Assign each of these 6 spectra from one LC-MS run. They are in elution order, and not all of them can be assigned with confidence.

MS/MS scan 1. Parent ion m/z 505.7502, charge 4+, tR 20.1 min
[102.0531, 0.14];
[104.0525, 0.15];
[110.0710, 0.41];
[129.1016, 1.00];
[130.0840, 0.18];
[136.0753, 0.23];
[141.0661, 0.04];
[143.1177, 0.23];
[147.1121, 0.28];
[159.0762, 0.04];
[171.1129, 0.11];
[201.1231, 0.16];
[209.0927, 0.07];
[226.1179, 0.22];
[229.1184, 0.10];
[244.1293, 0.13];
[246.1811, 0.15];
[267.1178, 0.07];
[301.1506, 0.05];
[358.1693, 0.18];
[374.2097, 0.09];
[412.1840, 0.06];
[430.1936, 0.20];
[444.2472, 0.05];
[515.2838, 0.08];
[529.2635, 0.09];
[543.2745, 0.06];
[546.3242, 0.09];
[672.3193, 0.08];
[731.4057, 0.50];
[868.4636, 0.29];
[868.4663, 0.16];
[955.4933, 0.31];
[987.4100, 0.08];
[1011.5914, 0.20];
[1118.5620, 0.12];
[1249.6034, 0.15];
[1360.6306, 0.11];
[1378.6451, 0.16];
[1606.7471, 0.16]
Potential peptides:
1. VADKDIEMYSHGQATQVK [99%]
Elemental formula: C86H138N24O30S
Backbone bonds with an ion: 12 of 17
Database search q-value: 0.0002
Protein match: Guanylate cyclase (EOD39_8564, A0A662YZ26)
Measured neutral mass: 2018.972 Da
Peak assignments:
147.1121	y(1)
246.1811	y(2)
546.3242	y(5)
731.4057	y(7)
868.4636	y(8)
955.4933	y(9)
1118.5620	y(10)
1249.6034	y(11)
1378.6451	y(12)
1606.7471	y(14)
171.1129	b(2)
529.2635	b(5)
129.1016	y(1)-H2O
130.0840	y(1)-NH3
1360.6306	y(12)-H2O
143.1177	a(2)
201.1231	int(DI-CO)
229.1184	int(DI)
244.1293	int(DK)
301.1506	int(QAT)
358.1693	int(GQAT)
430.1936	int(ADKD)
104.0525	imm(M)
110.0710	imm(H)
136.0753	imm(Y)

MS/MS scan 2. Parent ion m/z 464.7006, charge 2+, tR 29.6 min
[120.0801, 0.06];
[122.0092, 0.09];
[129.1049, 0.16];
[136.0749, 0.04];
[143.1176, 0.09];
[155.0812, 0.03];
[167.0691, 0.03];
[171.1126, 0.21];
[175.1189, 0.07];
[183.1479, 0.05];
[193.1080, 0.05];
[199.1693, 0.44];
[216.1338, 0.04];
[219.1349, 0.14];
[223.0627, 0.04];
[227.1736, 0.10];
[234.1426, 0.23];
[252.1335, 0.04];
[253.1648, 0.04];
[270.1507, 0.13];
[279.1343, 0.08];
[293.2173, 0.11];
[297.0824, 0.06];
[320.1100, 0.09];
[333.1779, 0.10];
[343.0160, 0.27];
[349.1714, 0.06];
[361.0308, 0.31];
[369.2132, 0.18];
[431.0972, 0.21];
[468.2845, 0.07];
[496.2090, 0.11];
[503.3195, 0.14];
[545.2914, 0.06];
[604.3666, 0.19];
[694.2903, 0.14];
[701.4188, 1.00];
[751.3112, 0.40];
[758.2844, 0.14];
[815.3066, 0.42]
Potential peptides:
1. LGC[Methylthio]LM[Oxidation]DSK [99%]
Elemental formula: C36H65N9O13S3
Backbone bonds with an ion: 6 of 7
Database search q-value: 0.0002
Measured neutral mass: 927.387 Da
Peak assignments:
234.1426	y(2)
349.1714	y(3)
496.2090	y(4)
758.2844	y(6)
815.3066	y(7)
171.1126	b(2)
320.1100	b(3)
216.1338	y(2)-H2O
545.2914	y(5)-CH4SO
694.2903	y(6)-CH4SO
751.3112	y(7)-CH4SO
143.1176	a(2)

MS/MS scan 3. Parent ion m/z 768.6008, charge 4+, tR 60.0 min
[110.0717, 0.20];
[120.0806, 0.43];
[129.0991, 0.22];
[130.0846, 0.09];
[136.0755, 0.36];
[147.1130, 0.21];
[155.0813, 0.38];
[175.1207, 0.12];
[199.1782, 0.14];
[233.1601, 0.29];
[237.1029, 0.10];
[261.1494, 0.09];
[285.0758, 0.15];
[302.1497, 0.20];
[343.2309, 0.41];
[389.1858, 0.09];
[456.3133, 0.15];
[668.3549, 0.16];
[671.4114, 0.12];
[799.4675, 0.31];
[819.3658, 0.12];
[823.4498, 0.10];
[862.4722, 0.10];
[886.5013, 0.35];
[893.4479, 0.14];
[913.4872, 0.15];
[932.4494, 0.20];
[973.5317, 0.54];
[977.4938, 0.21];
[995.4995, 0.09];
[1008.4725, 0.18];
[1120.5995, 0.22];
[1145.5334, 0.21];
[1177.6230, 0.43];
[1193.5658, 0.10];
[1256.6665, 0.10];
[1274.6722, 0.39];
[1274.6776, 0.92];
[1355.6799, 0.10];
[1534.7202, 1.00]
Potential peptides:
1. YC[Methylthio]AETLNC[Methylthio]REEALKPLHDFANDAISR [60%]
Measured neutral mass: 3070.374 Da
Peak assignments:
175.1207	y(1)
893.4479	y(8)
1008.4725	y(9)
1145.5334	y(10)
1355.6799	y(12)
285.0758	a(2)
110.0717	imm(H)
120.0806	imm(F)
136.0755	imm(Y)
Further peaks fit a co-eluting peptide: FLPGFSSGASQLPVK, charge 2, m/z 767.92; its peaks: y(1) 147.1130, y(6) 671.4114, y(8) 799.4675, y(9) 886.5013, y(10) 973.5317, y(11) 1120.5995, y(12) 1177.6230, y(13) 1274.6722

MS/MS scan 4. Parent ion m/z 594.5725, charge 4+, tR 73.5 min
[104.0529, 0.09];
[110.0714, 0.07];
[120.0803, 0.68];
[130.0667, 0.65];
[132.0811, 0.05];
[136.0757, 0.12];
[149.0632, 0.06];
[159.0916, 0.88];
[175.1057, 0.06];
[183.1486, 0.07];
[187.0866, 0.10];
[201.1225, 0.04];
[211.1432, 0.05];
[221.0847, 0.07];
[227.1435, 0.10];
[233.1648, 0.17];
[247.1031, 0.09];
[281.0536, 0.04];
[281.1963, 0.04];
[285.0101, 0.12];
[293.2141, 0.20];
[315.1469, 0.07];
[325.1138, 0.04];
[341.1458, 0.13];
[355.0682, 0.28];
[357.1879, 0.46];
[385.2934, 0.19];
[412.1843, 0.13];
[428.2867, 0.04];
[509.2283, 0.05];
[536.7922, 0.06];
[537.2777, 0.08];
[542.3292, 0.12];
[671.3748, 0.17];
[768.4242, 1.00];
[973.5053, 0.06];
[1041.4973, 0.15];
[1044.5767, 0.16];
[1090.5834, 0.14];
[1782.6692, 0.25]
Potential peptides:
1. ETKKEDLVFIFWAPENAPLK [90%]
Elemental formula: C113H171N25O31
Backbone bonds with an ion: 5 of 19
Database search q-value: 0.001
Protein match: Atlastin-3 (EOD39_18645, A0A444V069)
Measured neutral mass: 2374.261 Da
Peak assignments:
428.2867	y(4)
542.3292	y(5)
671.3748	y(6)
768.4242	y(7)
1090.5834	b(9)
536.7922	b(9)-H2O++
537.2777	b(9)-NH3++
183.1486	int(PL-CO)
211.1432	int(PL)
341.1458	int(PEN)
412.1843	int(APEN)
120.0803	imm(F)
159.0916	imm(W)

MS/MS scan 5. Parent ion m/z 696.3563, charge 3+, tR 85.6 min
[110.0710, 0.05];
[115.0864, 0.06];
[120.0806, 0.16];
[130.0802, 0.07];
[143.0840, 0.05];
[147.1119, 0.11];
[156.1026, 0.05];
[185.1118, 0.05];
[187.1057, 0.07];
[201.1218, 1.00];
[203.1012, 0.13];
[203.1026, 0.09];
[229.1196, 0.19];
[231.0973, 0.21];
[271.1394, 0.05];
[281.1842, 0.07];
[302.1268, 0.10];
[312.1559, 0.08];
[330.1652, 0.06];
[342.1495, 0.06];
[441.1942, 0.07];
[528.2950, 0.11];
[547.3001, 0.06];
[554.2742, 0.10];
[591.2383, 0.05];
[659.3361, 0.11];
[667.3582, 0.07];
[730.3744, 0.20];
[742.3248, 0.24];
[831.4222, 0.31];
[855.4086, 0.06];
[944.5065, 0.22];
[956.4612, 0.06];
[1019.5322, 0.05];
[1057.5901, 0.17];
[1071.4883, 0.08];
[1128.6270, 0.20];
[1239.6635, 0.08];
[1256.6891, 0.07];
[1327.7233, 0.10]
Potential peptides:
1. DITETEAAQALLTAMHLMK [99%]
Elemental formula: C89H151N23O30S2
Backbone bonds with an ion: 12 of 18
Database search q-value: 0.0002
Measured neutral mass: 2086.047 Da
Peak assignments:
147.1119	y(1)
528.2950	y(4)
659.3361	y(5)
730.3744	y(6)
831.4222	y(7)
944.5065	y(8)
1057.5901	y(9)
1128.6270	y(10)
1256.6891	y(11)
1327.7233	y(12)
229.1196	b(2)
330.1652	b(3)
1239.6635	y(11)-NH3
312.1559	b(3)-H2O
441.1942	b(4)-H2O
742.3248	b(7)-H2O
201.1218	a(2)
203.1026	int(TE-CO)
231.0973	int(TE)
271.1394	int(AAQ)
110.0710	imm(H)

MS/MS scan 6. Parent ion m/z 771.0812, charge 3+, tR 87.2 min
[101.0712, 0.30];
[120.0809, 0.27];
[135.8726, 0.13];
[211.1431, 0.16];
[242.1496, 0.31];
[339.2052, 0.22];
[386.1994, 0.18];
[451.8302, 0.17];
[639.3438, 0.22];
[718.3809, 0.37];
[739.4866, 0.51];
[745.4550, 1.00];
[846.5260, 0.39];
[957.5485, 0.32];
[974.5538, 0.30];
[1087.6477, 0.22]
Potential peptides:
1. GSIQYQFASEILQTPIQLFK [60%]
Measured neutral mass: 2310.222 Da
Peak assignments:
745.4550	y(6)
974.5538	y(8)
1087.6477	y(9)
386.1994	b(4)
957.5485	y(8)-NH3
211.1431	int(PI)
242.1496	int(IQ)
339.2052	int(PIQ)
101.0712	imm(Q)
120.0809	imm(F)

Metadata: In terms of species, the sample is from Acipenser baerii. The digesting enzyme was trypsin. The instrument in this experiment was Orbitrap Exploris 480.